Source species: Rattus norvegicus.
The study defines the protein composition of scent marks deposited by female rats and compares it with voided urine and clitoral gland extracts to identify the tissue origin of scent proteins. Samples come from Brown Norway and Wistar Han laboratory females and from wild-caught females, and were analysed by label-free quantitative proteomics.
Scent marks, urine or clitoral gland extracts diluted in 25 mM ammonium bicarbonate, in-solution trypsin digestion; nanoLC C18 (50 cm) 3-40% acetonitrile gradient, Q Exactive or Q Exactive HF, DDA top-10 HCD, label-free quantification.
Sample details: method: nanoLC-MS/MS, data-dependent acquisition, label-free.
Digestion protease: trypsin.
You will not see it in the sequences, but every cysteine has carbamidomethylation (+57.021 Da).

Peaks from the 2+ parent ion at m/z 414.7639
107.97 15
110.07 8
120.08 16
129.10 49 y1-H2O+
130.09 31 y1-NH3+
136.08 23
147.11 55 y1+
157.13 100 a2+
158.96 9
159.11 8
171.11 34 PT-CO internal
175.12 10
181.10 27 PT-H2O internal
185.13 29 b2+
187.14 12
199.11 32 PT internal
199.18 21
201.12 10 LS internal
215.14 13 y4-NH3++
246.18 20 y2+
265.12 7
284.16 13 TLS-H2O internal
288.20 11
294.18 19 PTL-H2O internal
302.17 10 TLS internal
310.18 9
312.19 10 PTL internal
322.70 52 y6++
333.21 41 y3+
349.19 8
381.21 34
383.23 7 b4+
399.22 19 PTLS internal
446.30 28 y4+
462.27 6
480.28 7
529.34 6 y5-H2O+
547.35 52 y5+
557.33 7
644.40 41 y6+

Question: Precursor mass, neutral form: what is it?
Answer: In daltons, 827.513, from (m/z − 1.00728) × 2.

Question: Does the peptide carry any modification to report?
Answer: No, none to report.

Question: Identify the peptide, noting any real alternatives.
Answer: {"LAPTLSVK": "99%"}

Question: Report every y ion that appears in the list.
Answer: y1, y2, y3, y4, y5 and y6.

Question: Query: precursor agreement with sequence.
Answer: theoretical_mz=414.7631; error=+1.9 ppm.